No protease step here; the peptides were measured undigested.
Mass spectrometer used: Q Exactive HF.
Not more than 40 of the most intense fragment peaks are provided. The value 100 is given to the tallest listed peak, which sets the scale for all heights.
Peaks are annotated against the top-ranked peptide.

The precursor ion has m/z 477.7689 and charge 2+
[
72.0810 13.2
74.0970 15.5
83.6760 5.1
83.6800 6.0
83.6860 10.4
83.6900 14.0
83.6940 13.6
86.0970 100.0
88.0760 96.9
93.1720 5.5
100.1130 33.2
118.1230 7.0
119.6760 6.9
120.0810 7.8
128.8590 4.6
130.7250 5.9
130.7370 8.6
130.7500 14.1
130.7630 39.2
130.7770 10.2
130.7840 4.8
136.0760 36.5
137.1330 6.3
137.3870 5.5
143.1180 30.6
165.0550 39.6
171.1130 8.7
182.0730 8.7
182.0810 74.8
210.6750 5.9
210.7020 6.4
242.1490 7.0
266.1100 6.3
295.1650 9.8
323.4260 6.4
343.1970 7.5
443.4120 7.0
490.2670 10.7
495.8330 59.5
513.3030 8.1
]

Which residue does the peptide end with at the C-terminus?
Tyrosine, symbol Y.

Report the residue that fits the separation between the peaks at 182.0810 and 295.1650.
A residue mass of 113.0841, that of leucine or isoleucine (L/I), matches the observed gap of 113.0840.

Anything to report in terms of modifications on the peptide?
None to report.

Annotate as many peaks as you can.
- 182.08: y1
- 295.17: y2
- 171.11: b2
- 242.15: b3
- 343.20: b4
- 513.30: b6
- 143.12: a2
- 72.08: V immonium
- 86.10: L/I immonium
- 120.08: F immonium
- 136.08: Y immonium

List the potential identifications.
AVATGLFLY, probability 90%; alternatively AVATIFGIY, probability 5%
Another sequence also explains some of the peaks.

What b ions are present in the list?
b2, b3, b4 and b6.

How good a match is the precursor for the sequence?
Expected m/z 477.7684; deviation +1.1 ppm.

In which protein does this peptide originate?
Zinc transporter ZIP4 (SLC39A4, Q6P5W5), residues 591 to 599.

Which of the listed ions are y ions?
y1 and y2.